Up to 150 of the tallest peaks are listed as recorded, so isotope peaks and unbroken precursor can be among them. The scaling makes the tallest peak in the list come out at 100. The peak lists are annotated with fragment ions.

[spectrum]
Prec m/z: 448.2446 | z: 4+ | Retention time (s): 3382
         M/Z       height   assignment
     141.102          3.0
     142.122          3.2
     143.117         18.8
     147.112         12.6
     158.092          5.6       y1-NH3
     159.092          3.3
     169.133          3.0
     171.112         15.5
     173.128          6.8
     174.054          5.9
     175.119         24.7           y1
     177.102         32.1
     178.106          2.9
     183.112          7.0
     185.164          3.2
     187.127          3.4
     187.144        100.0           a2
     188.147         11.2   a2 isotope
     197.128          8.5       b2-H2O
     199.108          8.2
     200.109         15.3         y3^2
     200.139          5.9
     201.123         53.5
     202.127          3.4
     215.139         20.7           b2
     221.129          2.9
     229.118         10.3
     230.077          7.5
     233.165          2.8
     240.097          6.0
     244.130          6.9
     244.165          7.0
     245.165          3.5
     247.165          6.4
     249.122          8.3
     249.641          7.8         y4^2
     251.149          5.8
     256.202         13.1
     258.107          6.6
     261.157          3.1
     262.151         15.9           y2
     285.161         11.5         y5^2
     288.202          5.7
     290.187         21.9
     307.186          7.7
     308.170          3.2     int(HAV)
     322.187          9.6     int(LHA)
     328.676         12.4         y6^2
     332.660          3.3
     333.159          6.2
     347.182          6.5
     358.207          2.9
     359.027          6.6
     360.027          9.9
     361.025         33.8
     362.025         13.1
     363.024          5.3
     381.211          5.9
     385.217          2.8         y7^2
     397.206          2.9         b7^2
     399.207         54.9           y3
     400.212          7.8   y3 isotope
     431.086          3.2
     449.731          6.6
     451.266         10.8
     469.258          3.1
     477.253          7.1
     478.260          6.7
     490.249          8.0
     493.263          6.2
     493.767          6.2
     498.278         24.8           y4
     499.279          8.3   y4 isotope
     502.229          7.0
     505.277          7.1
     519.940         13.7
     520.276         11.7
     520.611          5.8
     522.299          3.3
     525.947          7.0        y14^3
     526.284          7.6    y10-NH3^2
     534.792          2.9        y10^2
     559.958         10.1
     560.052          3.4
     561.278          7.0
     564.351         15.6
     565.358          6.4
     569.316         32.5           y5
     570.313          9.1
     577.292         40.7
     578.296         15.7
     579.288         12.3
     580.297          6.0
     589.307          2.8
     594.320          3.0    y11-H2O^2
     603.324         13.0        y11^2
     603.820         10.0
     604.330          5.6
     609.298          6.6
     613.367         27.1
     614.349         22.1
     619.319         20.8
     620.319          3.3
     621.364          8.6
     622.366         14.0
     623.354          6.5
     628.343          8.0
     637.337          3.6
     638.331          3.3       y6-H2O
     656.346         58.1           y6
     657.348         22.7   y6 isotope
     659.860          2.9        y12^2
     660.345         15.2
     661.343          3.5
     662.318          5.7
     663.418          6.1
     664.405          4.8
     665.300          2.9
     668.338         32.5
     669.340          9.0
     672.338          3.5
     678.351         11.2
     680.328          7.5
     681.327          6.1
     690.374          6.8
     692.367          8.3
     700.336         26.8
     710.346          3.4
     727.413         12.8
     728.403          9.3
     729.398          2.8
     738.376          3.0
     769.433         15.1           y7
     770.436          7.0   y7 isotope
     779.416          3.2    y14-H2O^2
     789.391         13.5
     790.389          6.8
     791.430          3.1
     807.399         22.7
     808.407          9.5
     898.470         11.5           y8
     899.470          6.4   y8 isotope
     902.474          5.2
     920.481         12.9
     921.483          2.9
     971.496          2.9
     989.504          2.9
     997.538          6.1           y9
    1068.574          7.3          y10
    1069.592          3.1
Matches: {"TLEQLHAVEISAVHSR": 0.99}
Calculated mass: 1788.9482 Da | Mass error: +0.6 ppm | Matched intensity: 35% | From protein: Tudor-interacting repair regulator protein (NUDT16L1, Q9BRJ7) | Stretches of unproven order: T1-L2, E3-Q4

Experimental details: The sample was prepared from Homo sapiens. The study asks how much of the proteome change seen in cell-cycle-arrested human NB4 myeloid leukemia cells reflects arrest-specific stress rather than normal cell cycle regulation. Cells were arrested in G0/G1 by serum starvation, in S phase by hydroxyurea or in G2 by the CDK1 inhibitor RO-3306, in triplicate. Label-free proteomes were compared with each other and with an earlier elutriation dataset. Sample details: strain: NB4; material: cells; medium: RPMI-1640; method: label-free nanoLC-MS/MS, Q Exactive, Top10 HCD. Ions fragmented via HCD.